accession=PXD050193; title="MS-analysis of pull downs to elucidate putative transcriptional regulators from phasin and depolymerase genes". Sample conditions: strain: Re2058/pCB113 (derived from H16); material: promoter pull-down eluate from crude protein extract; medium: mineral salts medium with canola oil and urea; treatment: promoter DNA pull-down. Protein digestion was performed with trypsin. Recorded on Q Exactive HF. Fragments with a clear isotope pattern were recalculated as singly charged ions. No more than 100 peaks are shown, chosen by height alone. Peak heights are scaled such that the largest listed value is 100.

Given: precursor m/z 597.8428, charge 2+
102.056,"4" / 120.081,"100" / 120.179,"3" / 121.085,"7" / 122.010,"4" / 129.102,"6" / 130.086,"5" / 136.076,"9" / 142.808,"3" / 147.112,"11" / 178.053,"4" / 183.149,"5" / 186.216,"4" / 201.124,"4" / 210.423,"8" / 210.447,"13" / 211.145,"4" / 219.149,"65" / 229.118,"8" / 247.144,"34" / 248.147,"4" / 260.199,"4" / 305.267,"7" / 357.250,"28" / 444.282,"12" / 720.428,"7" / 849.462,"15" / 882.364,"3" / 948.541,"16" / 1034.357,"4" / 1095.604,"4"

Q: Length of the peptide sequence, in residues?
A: It contains 10 residues.

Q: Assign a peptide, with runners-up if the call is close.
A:
#1 VFVEYLSPLK | high, 99%

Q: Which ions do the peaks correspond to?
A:
102.06,imm E
120.08,imm F
121.09,imm F isotope
129.10,y1-H2O
130.09,y1-NH3
136.08,imm Y
147.11,y1
183.15,int PL-CO
201.12,int LS
211.15,int PL
219.15,a2
229.12,int VE
247.14,b2
248.15,b2 isotope
260.20,y2
357.25,y3
444.28,y4
720.43,y6
849.46,y7
948.54,y8
1095.60,y9

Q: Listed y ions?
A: y1, y2, y3, y4, y6, y7, y8 and y9.

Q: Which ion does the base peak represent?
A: The signal at m/z 120.081 is annotated imm F: the immonium ion of phenylalanine.